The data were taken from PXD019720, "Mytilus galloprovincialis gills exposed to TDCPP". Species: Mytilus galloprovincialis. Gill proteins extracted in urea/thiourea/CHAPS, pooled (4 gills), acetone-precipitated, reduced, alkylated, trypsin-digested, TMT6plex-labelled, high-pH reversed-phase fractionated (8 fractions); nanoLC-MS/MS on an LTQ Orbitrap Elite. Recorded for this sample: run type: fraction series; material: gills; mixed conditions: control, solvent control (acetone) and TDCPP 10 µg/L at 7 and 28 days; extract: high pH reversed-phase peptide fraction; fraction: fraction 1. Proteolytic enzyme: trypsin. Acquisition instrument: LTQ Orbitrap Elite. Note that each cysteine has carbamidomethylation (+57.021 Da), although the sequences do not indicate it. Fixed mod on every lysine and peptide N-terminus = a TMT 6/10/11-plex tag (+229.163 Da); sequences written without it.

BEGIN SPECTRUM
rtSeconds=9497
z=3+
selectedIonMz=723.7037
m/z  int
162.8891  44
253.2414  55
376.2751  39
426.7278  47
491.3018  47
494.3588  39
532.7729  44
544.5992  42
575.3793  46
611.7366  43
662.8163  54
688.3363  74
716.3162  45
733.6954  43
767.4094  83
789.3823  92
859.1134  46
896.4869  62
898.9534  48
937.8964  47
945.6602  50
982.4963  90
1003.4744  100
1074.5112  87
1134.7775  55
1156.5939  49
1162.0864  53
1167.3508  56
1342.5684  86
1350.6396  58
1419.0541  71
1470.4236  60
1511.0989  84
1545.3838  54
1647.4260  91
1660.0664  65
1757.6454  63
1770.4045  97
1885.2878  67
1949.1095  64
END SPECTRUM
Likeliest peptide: EAEETVDAISQFEDK (prob. 99%)
Modified residues: only the fixed ones
Molecular formula: C88[13C]8H151N19[15N]2O35
Monoisotopic mass: 2168.0891 Da
Bonds covered: 8 of 14
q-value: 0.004
From protein: Sperm flagellar protein 2 (MGAL_10B022787, A0A8B6BJV7)
Position in protein: 234-248
Order not shown by the fragments: E1-E4, V6-D7, S10-Q11, F12-E13
Assigned peaks: 376.2751 -> y(1) | 491.3018 -> y(2) | 767.4094 -> y(4) | 982.4963 -> y(6) | 688.3363 -> b(4) | 789.3823 -> b(5) | 1003.4744 -> b(7) | 1074.5112 -> b(8)